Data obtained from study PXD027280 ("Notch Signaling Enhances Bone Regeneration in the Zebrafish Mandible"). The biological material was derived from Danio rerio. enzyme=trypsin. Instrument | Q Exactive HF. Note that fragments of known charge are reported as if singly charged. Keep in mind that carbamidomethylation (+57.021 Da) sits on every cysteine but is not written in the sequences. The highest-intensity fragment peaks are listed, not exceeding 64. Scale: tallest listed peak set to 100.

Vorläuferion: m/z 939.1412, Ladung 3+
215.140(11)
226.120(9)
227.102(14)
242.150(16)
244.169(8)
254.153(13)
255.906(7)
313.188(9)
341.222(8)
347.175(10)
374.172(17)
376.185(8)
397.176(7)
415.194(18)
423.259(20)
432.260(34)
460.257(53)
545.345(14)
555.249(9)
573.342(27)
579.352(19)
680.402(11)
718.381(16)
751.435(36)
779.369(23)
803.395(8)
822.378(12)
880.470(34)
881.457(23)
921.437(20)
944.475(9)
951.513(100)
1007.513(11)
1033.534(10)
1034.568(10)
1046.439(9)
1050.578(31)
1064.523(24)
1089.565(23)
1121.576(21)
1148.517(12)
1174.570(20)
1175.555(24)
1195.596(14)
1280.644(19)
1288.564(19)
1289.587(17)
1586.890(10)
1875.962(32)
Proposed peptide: FAAGIIPFEDTPEFTEVAEATGVYLK, 90%
Modifications: none
Formula: C132H195N27O41
Error: +0.5 ppm
Intensity explained: 49%
Bonds covered: 10 of 25
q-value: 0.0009
Order not shown by the fragments: F1-G4, P7-E16, G22-V23, Y24-K26
Matched peaks: y3 at 423.26 | y5 at 579.35 | y6 at 680.40 | y7 at 751.44 | y8 at 880.47 | y9 at 951.51 | y10 at 1050.58 | b4 at 347.18 | b5 at 460.26 | b6 at 573.34 | y19-H2O^2 at 1064.52 | a5 at 432.26 | a6 at 545.35 | int AGI at 242.15 | int AAGI at 313.19 | int PFE at 374.17